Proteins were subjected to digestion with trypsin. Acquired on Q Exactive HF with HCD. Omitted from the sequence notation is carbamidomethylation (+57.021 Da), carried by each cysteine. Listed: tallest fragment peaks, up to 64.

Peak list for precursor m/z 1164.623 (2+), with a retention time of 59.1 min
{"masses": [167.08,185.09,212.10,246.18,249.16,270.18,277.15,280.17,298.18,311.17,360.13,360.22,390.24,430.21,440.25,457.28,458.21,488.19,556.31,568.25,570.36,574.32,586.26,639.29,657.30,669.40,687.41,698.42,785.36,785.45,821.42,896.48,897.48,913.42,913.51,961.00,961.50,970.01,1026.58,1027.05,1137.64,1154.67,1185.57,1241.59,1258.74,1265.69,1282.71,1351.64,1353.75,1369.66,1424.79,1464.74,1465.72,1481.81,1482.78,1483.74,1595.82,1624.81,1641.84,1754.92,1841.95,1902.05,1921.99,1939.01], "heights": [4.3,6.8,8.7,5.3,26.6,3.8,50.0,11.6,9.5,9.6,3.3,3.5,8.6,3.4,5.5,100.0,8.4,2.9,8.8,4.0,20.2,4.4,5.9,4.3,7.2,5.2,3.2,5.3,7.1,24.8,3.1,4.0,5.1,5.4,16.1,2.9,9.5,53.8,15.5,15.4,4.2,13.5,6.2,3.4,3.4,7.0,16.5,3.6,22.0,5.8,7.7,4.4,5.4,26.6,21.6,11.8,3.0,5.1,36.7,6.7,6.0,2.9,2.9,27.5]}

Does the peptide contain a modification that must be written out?
No, none to report.

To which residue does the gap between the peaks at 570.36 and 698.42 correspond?
The spacing of 128.06 matches glutamine (Q), whose residue mass is 128.06.

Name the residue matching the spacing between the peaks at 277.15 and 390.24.
Gap 113.09: leucine or isoleucine (L/I), residue mass 113.08.

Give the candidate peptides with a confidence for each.
1. YLLPSICGAAQQLQSQLPNVK (99%)

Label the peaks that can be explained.
m/z 167.08: int. PS-H2O
m/z 185.09: int. PS
m/z 212.10: int. PN
m/z 246.18: y2
m/z 249.16: a2
m/z 277.15: b2
m/z 280.17: int. LPS-H2O
m/z 298.18: int. LPS
m/z 311.17: int. PNV
m/z 360.13: int. CGAA
m/z 360.22: y3
m/z 390.24: b3
m/z 440.25: y4-NH3
m/z 457.28: y4
m/z 458.21: int. PSIC
m/z 556.31: b5-H2O
m/z 570.36: y5
m/z 574.32: b5
m/z 586.26: int. PSICGA
m/z 669.40: b6-H2O
m/z 687.41: b6
m/z 698.42: y6
m/z 785.45: y7
m/z 821.42: y15++
m/z 896.48: y8-NH3
m/z 913.51: y8
m/z 961.00: y18-H2O++
m/z 961.50: y18-NH3++
m/z 970.01: y18++
m/z 1265.69: y11-NH3
m/z 1282.71: y11
m/z 1353.75: y12
m/z 1424.79: y13
m/z 1481.81: y14
m/z 1624.81: y15-NH3
m/z 1641.84: y15
m/z 1754.92: y16
m/z 1841.95: y17
m/z 1921.99: y18-NH3
m/z 1939.01: y18

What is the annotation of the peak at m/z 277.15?
m/z 277.15: b2, the first 2 residues (YL), charge 1+.

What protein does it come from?
Lipid-A-disaccharide synthase (lpxB, Q57310), residues 210 to 230.